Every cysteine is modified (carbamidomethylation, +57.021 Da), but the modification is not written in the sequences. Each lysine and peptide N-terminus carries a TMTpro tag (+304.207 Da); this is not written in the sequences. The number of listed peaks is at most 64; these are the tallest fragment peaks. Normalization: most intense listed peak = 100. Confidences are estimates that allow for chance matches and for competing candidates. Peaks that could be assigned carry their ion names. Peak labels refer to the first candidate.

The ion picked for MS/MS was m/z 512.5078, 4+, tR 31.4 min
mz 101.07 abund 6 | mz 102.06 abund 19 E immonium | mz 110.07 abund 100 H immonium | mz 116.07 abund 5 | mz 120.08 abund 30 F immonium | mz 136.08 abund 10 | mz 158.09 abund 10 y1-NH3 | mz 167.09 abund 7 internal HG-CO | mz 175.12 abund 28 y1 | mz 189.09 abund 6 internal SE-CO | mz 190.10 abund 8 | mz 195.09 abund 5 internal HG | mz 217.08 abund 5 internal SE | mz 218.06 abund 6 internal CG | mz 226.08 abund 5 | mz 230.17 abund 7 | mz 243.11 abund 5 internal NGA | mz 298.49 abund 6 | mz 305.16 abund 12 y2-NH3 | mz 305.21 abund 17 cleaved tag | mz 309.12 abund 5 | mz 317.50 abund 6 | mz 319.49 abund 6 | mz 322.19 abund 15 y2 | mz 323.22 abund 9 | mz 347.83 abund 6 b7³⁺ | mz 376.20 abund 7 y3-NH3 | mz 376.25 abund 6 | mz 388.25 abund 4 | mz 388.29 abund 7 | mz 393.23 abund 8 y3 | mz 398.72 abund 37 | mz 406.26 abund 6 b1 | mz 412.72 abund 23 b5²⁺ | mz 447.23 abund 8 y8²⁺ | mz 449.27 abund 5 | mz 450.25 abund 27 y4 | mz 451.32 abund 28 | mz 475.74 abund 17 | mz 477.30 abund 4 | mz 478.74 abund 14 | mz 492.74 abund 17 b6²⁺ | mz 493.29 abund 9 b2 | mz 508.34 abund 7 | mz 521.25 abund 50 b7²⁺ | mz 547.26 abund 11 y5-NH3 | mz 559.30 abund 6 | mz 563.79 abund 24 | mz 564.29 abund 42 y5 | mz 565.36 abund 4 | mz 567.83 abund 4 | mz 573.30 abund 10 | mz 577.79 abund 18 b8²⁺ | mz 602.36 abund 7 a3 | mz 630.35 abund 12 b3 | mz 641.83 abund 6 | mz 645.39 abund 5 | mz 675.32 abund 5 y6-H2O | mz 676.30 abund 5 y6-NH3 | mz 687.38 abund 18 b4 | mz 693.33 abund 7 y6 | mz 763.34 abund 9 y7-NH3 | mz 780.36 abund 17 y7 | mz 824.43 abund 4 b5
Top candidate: TSHGHCGLLSENGAFR
Posterior probability: 99%
Modifications: only the fixed ones; Formula: C80[13C]7H136N26[15N]2O27S; Monoisotopic mass: 2046.0026 Da; Precursor mass error: -0.2 ppm; Intensity explained: 69%; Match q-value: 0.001; Taxon: Homo sapiens; Neutral mass: 2046.002 Da; Termini: one end was not made by the enzyme

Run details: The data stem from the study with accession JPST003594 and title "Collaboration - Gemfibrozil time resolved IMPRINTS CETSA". The material is from Homo sapiens. PC3 cells treated with gemfibrozil or DMSO, heat-challenged at several temperatures, soluble proteins digested, TMT16 labelled and pooled per temperature, fractionated offline, analysed on a Q Exactive. Sample details: strain: PC3; fraction: 8. Proteolysis was carried out with trypsin. Instrument: Q Exactive; fragmentation: HCD.